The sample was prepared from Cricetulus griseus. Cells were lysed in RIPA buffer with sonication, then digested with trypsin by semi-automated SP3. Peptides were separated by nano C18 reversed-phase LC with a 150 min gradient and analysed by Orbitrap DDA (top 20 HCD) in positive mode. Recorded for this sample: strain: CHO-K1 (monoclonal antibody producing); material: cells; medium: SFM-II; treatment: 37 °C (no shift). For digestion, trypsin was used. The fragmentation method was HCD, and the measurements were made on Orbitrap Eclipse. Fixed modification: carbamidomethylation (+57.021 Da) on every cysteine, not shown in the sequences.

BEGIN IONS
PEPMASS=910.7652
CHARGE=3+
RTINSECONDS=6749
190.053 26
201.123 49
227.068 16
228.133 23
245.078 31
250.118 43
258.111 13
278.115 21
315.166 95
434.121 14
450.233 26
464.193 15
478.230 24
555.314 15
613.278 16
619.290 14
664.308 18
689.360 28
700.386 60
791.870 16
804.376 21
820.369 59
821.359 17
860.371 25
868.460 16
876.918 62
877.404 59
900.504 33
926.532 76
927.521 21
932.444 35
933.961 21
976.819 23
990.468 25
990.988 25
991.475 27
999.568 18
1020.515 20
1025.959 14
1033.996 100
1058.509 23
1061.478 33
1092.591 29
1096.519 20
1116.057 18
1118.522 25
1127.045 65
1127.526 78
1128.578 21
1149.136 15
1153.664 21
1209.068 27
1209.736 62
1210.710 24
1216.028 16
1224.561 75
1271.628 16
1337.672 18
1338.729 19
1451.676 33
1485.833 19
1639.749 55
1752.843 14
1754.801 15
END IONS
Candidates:
1. SLNYWSNLLGMNIYEQDEEKQR	99%
Modified residues: none
Formula: C119H180N32O40S
Theoretical neutral mass: 2729.2755 Da
Precursor error: -0.6 ppm
Matched intensity: 50%
Bonds covered: 14 of 21
Taxon: Cricetulus griseus
Neutral mass: 2729.274 Da
Stretches of unproven order: S1-L2, N7-L8, N12-I13, E18-R22
Peak annotations: {"689.360": "y5", "804.376": "y6", "932.444": "y7", "1061.478": "y8", "1224.561": "y9", "1451.676": "y11", "791.870": "y12²⁺", "1639.749": "y13", "820.369": "y13²⁺", "1752.843": "y14", "876.918": "y14²⁺", "990.468": "y16²⁺", "1033.996": "y17²⁺", "1127.045": "y18²⁺", "201.123": "b2", "315.166": "b3", "478.230": "b4", "664.308": "b5", "1118.522": "y18-NH3²⁺", "450.233": "a4", "227.068": "internal-DE-H2O", "228.133": "internal-LN", "245.078": "internal-DE", "250.118": "internal-NY-CO", "278.115": "internal-NY", "464.193": "internal-NYW"}